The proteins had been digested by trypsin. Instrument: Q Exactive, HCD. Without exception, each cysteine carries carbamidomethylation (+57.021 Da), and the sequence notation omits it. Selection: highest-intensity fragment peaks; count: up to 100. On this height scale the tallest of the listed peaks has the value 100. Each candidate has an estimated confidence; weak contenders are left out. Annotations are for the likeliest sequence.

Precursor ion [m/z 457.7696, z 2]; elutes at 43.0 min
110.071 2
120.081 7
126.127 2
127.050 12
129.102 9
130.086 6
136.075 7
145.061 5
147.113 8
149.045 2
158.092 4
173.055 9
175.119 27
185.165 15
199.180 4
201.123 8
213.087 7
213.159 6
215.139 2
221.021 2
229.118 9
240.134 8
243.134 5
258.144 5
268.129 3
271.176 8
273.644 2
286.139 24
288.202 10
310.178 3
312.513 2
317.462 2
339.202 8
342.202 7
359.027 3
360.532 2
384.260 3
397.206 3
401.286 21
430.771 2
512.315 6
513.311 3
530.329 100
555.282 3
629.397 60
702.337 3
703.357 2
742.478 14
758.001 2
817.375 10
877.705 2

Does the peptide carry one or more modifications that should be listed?
No, none.

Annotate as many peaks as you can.
175.119 [y1 +R]; 288.202 [y2 +I]; 401.286 [y3 +L]; 530.329 [y4 +E]; 629.397 [y5 +V]; 742.478 [y6 +L]; 173.055 [b2 +GD]; 286.139 [b3 +L]; 158.092 [y1-NH3]; 271.176 [y2-NH3]; 384.260 [y3-NH3]; 512.315 [y4-H2O]; 268.129 [b3-H2O]; 145.061 [a2]; 258.144 [a3]; 185.165 [int. LV-CO]; 201.123 [int. DL-CO]; 213.159 [int. LV]; 215.139 [int. EL-CO]; 229.118 [int. DL]; 243.134 [int. EL]; 342.202 [int. LVE]

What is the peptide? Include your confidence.
GDLVELIR (prob. 99%)